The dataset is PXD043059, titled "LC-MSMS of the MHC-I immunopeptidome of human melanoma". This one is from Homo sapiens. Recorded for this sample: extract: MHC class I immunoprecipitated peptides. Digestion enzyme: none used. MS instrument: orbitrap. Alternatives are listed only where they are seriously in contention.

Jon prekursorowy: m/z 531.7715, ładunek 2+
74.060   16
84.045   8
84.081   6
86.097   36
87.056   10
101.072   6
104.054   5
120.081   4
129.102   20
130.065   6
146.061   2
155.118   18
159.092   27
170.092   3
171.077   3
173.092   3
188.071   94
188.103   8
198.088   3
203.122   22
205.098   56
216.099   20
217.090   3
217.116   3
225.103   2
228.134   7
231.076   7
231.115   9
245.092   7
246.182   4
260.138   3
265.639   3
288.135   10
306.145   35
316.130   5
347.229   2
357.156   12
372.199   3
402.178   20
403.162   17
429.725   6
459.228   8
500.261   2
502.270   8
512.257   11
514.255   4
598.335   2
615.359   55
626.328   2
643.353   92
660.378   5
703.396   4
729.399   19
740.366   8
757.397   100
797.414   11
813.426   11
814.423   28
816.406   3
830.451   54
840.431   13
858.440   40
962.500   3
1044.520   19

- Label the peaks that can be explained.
  205.10 [y_1 +W] | 306.15 [y_2 +T] | 372.20 [b_3 +RSQ] | 459.23 [b_4 +S] | 265.64 [b_5++ +A] | 643.35 [b_6 +I] | 757.40 [b_7 +N] | 858.44 [b_8 +T] | 429.73 [b_8++] | 288.14 [y_2-H2O] | 402.18 [y_3-H2O] | 403.16 [y_3-NH3] | 512.26 [b_5-H2O] | 626.33 [b_6-NH3] | 740.37 [b_7-NH3] | 840.43 [b_8-H2O] | 615.36 [a_6] | 729.40 [a_7] | 830.45 [a_8] | 188.10 [SQ-CO internal] | 198.09 [SQ-H2O internal] | 216.10 [SQ internal] | 228.13 [IN internal] | 74.06 [T immonium] | 84.05 [Q-NH3 immonium] | 86.10 [L/I immonium] | 87.06 [N immonium] | 101.07 [Q immonium] | 159.09 [W immonium]

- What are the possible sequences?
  {"RSQSAINTW": "near certain"}

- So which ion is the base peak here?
  Ion: b_7. m/z: 757.397. Corresponds to the first 7 residues (RSQSAIN), charge 1+.

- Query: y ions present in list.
  y1 and y2.

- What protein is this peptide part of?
  Mediator of RNA polymerase II transcription subunit 12 (MED12, Q93074), residues 108 to 116.

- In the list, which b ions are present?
  b3, b4, b5, b6, b7 and b8.